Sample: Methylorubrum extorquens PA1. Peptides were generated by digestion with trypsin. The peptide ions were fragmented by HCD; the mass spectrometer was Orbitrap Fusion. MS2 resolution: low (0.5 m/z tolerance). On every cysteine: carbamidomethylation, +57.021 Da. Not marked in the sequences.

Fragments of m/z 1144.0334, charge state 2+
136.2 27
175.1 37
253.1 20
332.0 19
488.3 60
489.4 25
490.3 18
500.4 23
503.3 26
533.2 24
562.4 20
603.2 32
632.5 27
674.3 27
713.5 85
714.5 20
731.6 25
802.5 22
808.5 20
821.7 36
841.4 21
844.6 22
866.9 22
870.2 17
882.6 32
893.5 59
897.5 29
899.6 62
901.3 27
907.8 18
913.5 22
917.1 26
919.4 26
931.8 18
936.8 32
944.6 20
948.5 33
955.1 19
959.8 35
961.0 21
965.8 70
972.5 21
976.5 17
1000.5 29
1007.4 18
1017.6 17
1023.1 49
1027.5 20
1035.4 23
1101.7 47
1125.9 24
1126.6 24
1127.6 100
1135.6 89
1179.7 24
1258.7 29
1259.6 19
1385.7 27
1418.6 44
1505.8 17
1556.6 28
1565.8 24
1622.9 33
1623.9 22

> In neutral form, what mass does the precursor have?
2286.052 Da, the result of (m/z minus 1.00728) times 2.

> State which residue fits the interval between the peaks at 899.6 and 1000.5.
The gap comes to 100.9. The residue that fits is threonine (T), residue mass 101.0.

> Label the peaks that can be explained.
y1+ +R = 175.1 | y4+ +SLK = 503.3 | y6+ +PI = 713.5 | y8+ +GE = 899.6 | y9+ +T = 1000.5 | y11+ +EE = 1258.7 | y12+ +C = 1418.6 | y13+ +F = 1565.8 | y14+ +G = 1622.9 | y15++ +Y = 893.5 | y16++ +S = 936.8 | y17++ +G = 965.8 | y18++ +D = 1023.1 | b14-H2O+ = 1556.6 | a8+ = 841.4 | immonium Y = 136.2 | y6+ isotope = 714.5 | y11+ isotope = 1259.6 | y14+ isotope = 1623.9

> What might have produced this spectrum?
1. LEDGSYGFCEETGEPISLKR, firm

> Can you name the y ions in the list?
y1, y4, y6, y8, y9, y11, y12, y13, y14, y15, y16, y17 and y18.

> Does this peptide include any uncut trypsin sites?
Missed after K19; count 1.

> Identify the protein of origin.
RNA polymerase-binding transcription factor DksA (dksA, A0A1S1P8R3), residues 93 to 112.